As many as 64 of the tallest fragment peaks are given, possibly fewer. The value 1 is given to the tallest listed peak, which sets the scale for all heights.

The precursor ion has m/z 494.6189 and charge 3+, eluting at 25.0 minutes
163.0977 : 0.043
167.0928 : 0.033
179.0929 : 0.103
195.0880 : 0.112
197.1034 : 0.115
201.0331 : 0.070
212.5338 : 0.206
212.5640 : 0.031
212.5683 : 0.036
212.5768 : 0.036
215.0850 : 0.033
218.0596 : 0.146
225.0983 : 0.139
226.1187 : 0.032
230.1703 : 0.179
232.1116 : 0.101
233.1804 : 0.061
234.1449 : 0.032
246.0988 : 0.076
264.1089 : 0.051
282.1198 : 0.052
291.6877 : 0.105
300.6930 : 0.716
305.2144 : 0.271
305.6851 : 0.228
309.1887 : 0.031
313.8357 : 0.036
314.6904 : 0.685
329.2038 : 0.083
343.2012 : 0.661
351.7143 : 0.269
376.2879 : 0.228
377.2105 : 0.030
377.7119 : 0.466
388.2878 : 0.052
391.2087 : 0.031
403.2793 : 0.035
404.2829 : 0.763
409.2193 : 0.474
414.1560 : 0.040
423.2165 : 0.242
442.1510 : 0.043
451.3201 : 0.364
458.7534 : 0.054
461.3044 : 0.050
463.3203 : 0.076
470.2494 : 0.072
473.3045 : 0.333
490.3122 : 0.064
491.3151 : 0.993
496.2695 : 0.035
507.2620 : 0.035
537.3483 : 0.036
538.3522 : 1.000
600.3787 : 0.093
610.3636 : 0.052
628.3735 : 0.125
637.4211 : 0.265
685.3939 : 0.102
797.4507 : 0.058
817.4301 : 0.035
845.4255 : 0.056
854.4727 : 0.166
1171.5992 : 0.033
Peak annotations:
- 451.3201: y1
- 538.3522: y2
- 637.4211: y3
- 797.4507: y4
- 854.4727: y5
- 496.2695: y6++
- 404.2829: b1
- 491.3151: b2
- 628.3735: b3
- 314.6904: b3++
- 685.3939: b4
- 343.2012: b4++
- 845.4255: b5
- 423.2165: b5++
- 473.3045: b2-H2O
- 610.3636: b3-H2O
- 305.6851: b3-H2O++
- 507.2620: b7-H2O++
- 376.2879: a1
- 463.3203: a2
- 600.3787: a3
- 817.4301: a5
- 167.0928: int(HG-CO)
- 195.0880: int(HG)
- 197.1034: int(SH-CO)
- 218.0596: int(GC[Carbamidomethyl])
- 225.0983: int(SH)
- 264.1089: int(SHG-H2O)
- 282.1198: int(SHG)
- 442.1510: int(SHGC[Carbamidomethyl])
- 305.2144: intact tag
What it could be:
* [TMTpro]-VSHGC[Carbamidomethyl]VSK[TMTpro] (99%)
Calculated mass: 1480.8317 Da | Precursor mass error: +2.1 ppm | Explained intensity: 67% | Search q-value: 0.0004 | Precursor neutral mass: 1480.835 Da | Order taken from the database: none

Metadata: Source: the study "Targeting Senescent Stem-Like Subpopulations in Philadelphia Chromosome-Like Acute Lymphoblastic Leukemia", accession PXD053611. Organism(s): Mus musculus. Conditions of this sample: run type: fraction series; material: leukemia cells from xenograft; health: CRLF2-rearranged Ph-like B-cell acute lymphoblastic leukemia; treatment: ruxolitinib in vivo; extract: TiO2 phosphopeptide enrichment; mixed channels: ruxolitinib 0, 3, 7, 28, 56 days in two xenograft models; fraction: 13. Enzymatic digestion was performed using trypsin. Instrument: Q Exactive HF (fragmentation by HCD).